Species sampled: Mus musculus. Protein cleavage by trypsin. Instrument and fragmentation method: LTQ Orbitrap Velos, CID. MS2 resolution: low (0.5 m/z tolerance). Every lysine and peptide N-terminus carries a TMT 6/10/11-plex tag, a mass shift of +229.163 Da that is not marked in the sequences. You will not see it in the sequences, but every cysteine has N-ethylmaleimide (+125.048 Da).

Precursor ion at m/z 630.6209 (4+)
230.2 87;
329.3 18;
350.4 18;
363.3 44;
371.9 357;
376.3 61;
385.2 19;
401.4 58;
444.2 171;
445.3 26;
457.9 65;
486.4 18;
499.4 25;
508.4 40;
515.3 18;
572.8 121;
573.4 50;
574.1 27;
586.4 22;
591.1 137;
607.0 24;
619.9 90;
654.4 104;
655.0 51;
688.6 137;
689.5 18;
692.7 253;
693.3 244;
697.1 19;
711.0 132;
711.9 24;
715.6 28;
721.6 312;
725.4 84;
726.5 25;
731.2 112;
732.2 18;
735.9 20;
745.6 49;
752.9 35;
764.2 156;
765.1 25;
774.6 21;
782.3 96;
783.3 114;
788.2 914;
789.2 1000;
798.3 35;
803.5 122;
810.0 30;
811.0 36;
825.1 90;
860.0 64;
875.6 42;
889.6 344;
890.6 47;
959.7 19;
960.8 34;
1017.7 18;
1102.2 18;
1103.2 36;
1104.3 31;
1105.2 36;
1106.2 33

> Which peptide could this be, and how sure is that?
VDKITEYLCEPLRK
Confidence: 0.99

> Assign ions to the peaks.
  329.3 b(1)
  371.9 y(4)++
  376.3 y(1)
  401.4 b(3)++
  444.2 b(2)
  445.3 b(2) isotope
  457.9 b(4)++
  508.4 b(5)++
  572.8 b(6)++
  607.0 y(7)++
  654.4 b(7)++
  688.6 y(8)++
  692.7 y(12)+++
  711.0 b(8)++
  725.4 y(4)-NH3 or y(13)-H2O+++
  731.2 y(13)+++
  752.9 y(9)++
  803.5 y(10)++
  825.1 b(9)++
  860.0 y(11)++
  889.6 b(10)++

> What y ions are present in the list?
y1, y4, y7, y8, y9, y10, y11, y12 and y13.

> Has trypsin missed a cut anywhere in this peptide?
Cleavage did not occur after K3 and R13; the total is 2.